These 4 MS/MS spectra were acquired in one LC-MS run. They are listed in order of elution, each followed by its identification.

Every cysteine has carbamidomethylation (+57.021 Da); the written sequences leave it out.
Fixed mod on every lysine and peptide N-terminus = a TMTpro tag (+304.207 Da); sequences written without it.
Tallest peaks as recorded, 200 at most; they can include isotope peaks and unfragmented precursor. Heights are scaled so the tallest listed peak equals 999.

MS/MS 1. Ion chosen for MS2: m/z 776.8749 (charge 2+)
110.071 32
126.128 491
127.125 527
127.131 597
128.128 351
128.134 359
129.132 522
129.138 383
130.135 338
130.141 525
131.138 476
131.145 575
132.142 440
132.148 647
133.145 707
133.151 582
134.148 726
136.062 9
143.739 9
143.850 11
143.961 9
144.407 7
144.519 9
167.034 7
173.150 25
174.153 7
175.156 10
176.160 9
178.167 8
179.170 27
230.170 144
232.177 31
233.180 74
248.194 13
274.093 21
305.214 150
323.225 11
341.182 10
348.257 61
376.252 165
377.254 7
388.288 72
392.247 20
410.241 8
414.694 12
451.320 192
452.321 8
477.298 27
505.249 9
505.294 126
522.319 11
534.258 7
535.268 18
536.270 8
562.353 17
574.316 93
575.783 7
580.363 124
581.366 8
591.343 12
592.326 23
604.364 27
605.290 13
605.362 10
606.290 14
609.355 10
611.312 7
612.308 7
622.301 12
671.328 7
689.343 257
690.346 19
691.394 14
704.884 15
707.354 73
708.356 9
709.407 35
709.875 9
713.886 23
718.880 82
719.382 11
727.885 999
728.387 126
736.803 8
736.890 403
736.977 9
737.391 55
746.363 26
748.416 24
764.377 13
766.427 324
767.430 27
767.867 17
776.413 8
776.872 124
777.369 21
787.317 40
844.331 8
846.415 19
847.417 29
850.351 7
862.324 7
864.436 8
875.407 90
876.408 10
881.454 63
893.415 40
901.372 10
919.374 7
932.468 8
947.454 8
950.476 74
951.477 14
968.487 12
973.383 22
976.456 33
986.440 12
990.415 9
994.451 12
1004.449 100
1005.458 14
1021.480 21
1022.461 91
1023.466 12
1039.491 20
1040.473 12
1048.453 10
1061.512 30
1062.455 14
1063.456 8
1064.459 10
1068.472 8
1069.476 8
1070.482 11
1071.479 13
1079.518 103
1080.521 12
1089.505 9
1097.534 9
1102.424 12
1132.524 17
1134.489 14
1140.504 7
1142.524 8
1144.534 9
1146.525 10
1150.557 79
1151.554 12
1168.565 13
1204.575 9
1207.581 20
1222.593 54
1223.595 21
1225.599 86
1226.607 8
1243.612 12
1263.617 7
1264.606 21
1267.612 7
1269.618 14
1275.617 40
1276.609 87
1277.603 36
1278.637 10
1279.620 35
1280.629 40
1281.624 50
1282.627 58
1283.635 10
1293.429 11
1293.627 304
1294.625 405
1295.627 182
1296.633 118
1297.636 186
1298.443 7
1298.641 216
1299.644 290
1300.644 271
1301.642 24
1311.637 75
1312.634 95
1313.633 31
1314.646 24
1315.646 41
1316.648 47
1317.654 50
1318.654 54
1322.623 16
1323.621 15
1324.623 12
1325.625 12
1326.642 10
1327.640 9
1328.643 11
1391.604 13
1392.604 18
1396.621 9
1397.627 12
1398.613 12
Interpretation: AES(ph)DGEEK 0.99
Intensity explained: 69%
Explained peaks: 451.32 (y1 +K), 580.36 (y2 +E), 709.41 (y3 +E), 766.43 (y4 +G), 881.45 (y5 +D), 1048.45 (y6 +S(ph)), 376.25 (b1 +A), 505.29 (b2 +E), 787.32 (b4 +S(ph)D), 973.38 (b6 +GE), 1102.42 (b7 +E), 562.35 (y2-H2O), 691.39 (y3-H2O), 748.42 (y4-H2O), 950.48 (y6-H3PO4), 1079.52 (y7-H3PO4), 574.32 (b3-H3PO4), 689.34 (b4-H3PO4), 746.36 (b5-H3PO4), 875.41 (b6-H3PO4), 1004.45 (b7-H3PO4), 348.26 (a1), 477.30 (a2), 727.89 (precursor-H3PO4^2), 767.87 (precursor-H2O^2), 776.87 (precursor^2), 305.21 (whole tag), 126.13 (tag reporter), 127.13 (tag reporter), 127.13 (tag reporter), 128.13 (tag reporter), 128.13 (tag reporter), 129.13 (tag reporter), 129.14 (tag reporter), 130.14 (tag reporter), 130.14 (tag reporter), 131.14 (tag reporter), 131.15 (tag reporter), 132.14 (tag reporter), 132.15 (tag reporter), 133.15 (tag reporter), 133.15 (tag reporter), 134.15 (tag reporter), 377.25 (b1 13C), 452.32 (y1 13C), 581.37 (y2 13C), 690.35 (b4-H3PO4 13C), 728.39 (precursor-H3PO4^2 13C), 767.43 (y4 13C), 777.37 (precursor^2 13C), 876.41 (b6-H3PO4 13C), 951.48 (y6-H3PO4 13C), 1005.46 (b7-H3PO4 13C), 1080.52 (y7-H3PO4 13C)

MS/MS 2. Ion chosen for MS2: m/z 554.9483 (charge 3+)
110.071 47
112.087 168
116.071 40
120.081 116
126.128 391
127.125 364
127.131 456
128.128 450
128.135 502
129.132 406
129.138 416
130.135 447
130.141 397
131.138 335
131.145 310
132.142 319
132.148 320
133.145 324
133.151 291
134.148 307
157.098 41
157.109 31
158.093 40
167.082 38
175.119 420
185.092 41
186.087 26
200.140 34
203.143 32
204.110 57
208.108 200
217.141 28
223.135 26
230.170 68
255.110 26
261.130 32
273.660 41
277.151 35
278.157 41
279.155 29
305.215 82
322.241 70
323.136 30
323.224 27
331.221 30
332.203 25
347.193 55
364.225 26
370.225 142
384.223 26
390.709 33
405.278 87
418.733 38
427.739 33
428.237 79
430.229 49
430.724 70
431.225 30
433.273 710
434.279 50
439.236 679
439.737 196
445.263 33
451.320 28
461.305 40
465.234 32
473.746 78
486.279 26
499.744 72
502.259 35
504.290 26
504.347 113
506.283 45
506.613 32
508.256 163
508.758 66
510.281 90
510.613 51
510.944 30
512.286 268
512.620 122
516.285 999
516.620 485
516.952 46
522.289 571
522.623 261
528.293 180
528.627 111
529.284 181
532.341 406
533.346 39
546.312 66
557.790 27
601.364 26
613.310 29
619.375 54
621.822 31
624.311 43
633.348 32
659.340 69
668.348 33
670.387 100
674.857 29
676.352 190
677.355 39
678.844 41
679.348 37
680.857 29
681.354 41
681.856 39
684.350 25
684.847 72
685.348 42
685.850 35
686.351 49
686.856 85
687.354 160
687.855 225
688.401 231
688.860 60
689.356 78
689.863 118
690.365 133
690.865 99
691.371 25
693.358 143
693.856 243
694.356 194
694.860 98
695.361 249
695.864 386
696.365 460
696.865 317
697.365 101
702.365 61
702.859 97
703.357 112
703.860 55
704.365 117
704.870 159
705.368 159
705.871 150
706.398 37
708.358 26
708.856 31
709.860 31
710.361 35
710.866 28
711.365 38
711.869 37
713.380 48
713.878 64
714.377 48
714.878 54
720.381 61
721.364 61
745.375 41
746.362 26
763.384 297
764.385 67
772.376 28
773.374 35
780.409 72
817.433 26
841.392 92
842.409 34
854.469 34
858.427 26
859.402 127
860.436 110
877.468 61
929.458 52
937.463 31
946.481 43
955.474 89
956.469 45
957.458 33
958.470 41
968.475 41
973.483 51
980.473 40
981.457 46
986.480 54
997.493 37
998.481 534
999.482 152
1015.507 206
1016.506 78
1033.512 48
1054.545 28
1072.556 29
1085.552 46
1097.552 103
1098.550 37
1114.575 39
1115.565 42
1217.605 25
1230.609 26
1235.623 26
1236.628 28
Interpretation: QVSS(ph)PSFTNRR 0.99
Intensity explained: 51%
Explained peaks: 175.12 (y1 +R), 331.22 (y2 +R), 445.26 (y3 +N), 223.14 (y3^2), 546.31 (y4 +T), 273.66 (y4^2), 347.19 (y5^2 +F), 780.41 (y6 +S), 390.71 (y6^2), 877.47 (y7 +P), 439.24 (y7^2), 433.27 (b1 +Q), 532.34 (b2 +V), 619.38 (b3 +S), 157.11 (y1-H2O), 158.09 (y1-NH3), 428.24 (y3-NH3), 529.28 (y4-NH3), 676.35 (y5-NH3), 763.38 (y6-NH3), 860.44 (y7-NH3), 430.23 (y7-H2O^2), 430.72 (y7-NH3^2), 946.48 (y8-H3PO4), 473.75 (y8-H3PO4^2), 1033.51 (y9-H3PO4), 601.36 (b3-H2O), 688.40 (b4-H3PO4), 405.28 (a1), 504.35 (a2), 522.29 (precursor-H3PO4^3), 157.10 (internal-PS-CO), 167.08 (internal-PS-H2O), 185.09 (internal-PS), 703.36 (internal-PSFTNR), 112.09 (R-NH3 immonium), 120.08 (F immonium), 305.22 (whole tag), 126.13 (tag reporter), 127.13 (tag reporter), 127.13 (tag reporter), 128.13 (tag reporter), 128.14 (tag reporter), 129.13 (tag reporter), 129.14 (tag reporter), 130.14 (tag reporter), 130.14 (tag reporter), 131.14 (tag reporter), 131.15 (tag reporter), 132.14 (tag reporter), 132.15 (tag reporter), 133.15 (tag reporter), 133.15 (tag reporter), 134.15 (tag reporter), 431.23 (y7-NH3^2 13C), 434.28 (b1 13C), 439.74 (y7^2 13C), 522.62 (precursor-H3PO4^3 13C), 533.35 (b2 13C), 677.36 (y5-NH3 13C), 764.39 (y6-NH3 13C)

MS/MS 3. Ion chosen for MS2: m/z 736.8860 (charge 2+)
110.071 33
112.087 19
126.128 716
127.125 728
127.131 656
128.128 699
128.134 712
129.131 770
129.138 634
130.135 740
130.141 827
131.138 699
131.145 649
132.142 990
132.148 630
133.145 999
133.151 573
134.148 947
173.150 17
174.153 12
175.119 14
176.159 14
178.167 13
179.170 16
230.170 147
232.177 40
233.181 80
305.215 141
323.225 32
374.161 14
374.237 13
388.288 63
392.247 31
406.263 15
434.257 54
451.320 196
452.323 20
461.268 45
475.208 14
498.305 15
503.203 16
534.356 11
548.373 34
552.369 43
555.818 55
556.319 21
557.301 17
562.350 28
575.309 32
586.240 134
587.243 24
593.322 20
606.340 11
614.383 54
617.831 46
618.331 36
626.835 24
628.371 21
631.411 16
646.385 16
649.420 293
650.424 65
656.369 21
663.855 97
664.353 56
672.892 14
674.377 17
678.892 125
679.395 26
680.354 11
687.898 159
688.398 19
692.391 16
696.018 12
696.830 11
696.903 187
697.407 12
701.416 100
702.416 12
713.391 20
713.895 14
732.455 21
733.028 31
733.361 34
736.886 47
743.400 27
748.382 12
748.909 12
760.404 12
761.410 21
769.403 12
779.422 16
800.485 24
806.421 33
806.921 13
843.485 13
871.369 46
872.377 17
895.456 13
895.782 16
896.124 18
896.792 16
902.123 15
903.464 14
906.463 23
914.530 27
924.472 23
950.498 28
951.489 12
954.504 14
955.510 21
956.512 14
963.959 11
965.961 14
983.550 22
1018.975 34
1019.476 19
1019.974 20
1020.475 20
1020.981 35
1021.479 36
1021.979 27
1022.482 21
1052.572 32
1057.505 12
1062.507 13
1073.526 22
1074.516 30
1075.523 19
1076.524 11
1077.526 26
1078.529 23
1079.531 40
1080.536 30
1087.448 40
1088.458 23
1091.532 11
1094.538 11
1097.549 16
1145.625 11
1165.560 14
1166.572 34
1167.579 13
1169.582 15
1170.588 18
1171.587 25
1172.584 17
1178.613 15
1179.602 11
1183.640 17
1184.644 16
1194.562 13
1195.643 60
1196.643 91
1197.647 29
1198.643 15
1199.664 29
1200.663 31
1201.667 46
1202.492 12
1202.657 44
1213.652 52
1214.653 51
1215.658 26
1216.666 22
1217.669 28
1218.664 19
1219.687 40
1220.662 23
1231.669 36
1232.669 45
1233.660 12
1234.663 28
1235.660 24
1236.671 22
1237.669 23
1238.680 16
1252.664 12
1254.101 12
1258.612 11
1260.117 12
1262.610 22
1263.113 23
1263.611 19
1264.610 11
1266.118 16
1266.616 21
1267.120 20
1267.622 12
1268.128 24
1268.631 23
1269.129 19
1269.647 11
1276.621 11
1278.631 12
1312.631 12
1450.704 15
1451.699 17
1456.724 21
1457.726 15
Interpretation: SS(ph)NVSYK 0.98
Intensity explained: 73%
Explained peaks: 451.32 (y1 +K), 614.38 (y2 +Y), 701.42 (y3 +S), 800.49 (y4 +V), 914.53 (y5 +N), 392.25 (b1 +S), 983.55 (y6-H3PO4), 461.27 (b2-H3PO4), 575.31 (b3-H3PO4), 674.38 (b4-H3PO4), 761.41 (b5-H3PO4), 924.47 (b6-H3PO4), 687.90 (precursor-H3PO4^2), 736.89 (precursor^2), 305.22 (whole tag), 126.13 (tag reporter), 127.13 (tag reporter), 127.13 (tag reporter), 128.13 (tag reporter), 128.13 (tag reporter), 129.13 (tag reporter), 129.14 (tag reporter), 130.14 (tag reporter), 130.14 (tag reporter), 131.14 (tag reporter), 131.15 (tag reporter), 132.14 (tag reporter), 132.15 (tag reporter), 133.15 (tag reporter), 133.15 (tag reporter), 134.15 (tag reporter), 452.32 (y1 13C), 688.40 (precursor-H3PO4^2 13C), 702.42 (y3 13C)

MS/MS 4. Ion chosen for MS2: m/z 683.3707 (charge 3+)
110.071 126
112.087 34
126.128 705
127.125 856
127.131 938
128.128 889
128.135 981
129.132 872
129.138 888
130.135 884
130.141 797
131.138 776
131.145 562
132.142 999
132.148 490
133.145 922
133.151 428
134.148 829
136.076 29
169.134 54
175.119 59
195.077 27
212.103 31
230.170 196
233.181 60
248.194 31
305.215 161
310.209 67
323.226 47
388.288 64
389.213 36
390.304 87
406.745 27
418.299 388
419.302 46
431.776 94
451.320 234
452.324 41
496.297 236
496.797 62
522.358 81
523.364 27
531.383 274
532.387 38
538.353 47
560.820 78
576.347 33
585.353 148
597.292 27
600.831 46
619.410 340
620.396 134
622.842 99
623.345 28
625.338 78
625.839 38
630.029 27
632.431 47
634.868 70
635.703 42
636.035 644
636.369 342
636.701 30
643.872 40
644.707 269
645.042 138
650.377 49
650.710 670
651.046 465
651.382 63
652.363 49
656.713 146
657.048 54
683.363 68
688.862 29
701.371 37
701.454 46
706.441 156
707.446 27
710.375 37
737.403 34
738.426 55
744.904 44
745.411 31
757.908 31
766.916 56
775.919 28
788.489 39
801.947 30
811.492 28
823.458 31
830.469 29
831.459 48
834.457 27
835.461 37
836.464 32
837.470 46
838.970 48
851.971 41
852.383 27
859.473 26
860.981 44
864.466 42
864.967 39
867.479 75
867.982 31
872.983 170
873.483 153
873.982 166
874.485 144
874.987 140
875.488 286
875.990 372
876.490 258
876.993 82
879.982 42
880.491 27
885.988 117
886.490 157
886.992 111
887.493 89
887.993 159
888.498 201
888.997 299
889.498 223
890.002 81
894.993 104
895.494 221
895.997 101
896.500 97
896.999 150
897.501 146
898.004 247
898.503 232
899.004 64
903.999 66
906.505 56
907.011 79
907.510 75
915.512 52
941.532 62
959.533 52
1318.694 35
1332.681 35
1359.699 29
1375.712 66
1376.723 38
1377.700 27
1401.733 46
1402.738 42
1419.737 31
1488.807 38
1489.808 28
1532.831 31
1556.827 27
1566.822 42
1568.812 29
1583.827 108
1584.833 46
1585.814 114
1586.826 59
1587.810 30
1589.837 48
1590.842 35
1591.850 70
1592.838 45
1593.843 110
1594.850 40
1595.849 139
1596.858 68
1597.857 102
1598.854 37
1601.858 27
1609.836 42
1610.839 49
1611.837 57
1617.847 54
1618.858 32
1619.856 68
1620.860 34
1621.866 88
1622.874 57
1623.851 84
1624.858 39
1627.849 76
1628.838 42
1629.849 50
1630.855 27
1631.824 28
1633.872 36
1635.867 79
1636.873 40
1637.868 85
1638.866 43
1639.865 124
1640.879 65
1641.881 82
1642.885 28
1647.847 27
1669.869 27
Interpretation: LITS(ph)EEERSPAK 0.98
Intensity explained: 58%
Explained peaks: 451.32 (y1 +K), 522.36 (y2 +A), 619.41 (y3 +P), 310.21 (y3^2), 706.44 (y4 +S), 431.78 (y5^2 +R), 496.30 (y6^2 +E), 560.82 (y7^2 +E), 625.34 (y8^2 +E), 418.30 (b1 +L), 531.38 (b2 +I), 632.43 (b3 +T), 1318.69 (y9-H3PO4), 1419.74 (y10-H3PO4), 710.38 (y10-H3PO4^2), 1532.83 (y11-H3PO4), 766.92 (y11-H3PO4^2), 701.45 (b4-H3PO4), 959.53 (b6-H3PO4), 622.84 (b8-H3PO4^2), 390.30 (a1), 650.71 (precursor-H3PO4^3), 112.09 (R-NH3 immonium), 305.22 (whole tag), 126.13 (tag reporter), 127.13 (tag reporter), 127.13 (tag reporter), 128.13 (tag reporter), 128.14 (tag reporter), 129.13 (tag reporter), 129.14 (tag reporter), 130.14 (tag reporter), 130.14 (tag reporter), 131.14 (tag reporter), 131.15 (tag reporter), 132.14 (tag reporter), 132.15 (tag reporter), 133.15 (tag reporter), 133.15 (tag reporter), 134.15 (tag reporter), 419.30 (b1 13C), 452.32 (y1 13C), 496.80 (y6^2 13C), 523.36 (y2 13C), 532.39 (b2 13C), 623.35 (b8-H3PO4^2 13C), 625.84 (y8^2 13C), 651.05 (precursor-H3PO4^3 13C), 651.38 (precursor-H3PO4^3 13C2), 707.45 (y4 13C)

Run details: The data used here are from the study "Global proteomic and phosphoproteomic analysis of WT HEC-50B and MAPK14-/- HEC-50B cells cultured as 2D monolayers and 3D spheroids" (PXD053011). Species: Homo sapiens. Experimental condition: strain: HEC-50B; material: cells; time: 12 days culture; extract: phosphopeptides (Fe-NTA enrichment); mixed conditions: wild type and MAPK14 knockout, 2D monolayer and 3D spheroid; fraction: 3. Proteins were digested with trypsin. Acquired on Orbitrap Exploris 480 with HCD.